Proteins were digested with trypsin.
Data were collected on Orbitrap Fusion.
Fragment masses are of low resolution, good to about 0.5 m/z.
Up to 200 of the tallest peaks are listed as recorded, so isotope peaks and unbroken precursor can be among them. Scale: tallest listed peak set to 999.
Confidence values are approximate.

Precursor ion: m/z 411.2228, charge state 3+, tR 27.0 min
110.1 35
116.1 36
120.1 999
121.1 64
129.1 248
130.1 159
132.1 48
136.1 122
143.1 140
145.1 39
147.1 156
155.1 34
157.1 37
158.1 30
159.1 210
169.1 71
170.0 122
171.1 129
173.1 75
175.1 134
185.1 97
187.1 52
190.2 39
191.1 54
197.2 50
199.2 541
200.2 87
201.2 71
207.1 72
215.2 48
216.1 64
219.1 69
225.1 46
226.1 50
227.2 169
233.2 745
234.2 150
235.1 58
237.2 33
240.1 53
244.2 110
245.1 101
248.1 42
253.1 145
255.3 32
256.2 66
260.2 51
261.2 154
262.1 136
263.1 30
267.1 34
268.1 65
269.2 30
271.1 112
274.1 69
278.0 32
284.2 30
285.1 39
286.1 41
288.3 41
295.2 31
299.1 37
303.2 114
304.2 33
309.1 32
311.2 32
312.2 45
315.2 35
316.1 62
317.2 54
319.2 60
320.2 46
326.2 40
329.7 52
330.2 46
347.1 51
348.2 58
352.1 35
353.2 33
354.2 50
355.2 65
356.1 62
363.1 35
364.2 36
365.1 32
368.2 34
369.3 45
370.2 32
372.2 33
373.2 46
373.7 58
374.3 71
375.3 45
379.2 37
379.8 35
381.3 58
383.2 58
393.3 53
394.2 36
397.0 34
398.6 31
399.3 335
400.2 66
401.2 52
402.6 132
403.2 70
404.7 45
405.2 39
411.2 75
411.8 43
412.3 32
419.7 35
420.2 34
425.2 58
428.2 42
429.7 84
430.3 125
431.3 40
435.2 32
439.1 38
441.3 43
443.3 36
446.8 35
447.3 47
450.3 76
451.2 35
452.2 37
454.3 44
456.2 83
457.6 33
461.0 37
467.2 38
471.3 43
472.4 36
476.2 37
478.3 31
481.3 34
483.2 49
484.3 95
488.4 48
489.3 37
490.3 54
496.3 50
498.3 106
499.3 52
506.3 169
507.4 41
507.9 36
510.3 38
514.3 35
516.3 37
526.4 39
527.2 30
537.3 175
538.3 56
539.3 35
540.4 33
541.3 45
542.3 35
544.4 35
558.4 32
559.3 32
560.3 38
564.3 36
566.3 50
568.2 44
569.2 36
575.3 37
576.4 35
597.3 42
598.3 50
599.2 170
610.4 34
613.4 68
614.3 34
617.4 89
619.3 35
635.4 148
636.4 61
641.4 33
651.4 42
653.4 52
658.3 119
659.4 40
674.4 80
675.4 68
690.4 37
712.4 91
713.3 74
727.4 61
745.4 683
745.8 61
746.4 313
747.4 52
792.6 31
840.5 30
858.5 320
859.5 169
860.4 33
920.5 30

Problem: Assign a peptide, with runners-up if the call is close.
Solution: {"ILFLSC(cam)VHDK": 0.99}

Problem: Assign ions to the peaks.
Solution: imm(H) = 110.1; imm(F) = 120.1; y1 = 147.1; a2 = 199.2; b2 = 227.2; y2-H2O or b4++ = 244.2; y2 = 262.1; b3 = 374.3; y3 = 399.3; y3 isotope = 400.2; y7++ = 429.7; y4 = 498.3; y5 = 658.3; y5 isotope = 659.4; y6 = 745.4; y7 = 858.5; y7 isotope = 859.5

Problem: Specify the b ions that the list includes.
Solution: b2 and b3.

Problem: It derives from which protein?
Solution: UspA domain protein (Nmar_1334, A9A2J1), residues 38 to 47.

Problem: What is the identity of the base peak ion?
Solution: The ion at m/z 120.1 is imm(F), corresponding to the immonium ion of phenylalanine.

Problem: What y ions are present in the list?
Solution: y1, y2, y3, y4, y5, y6 and y7.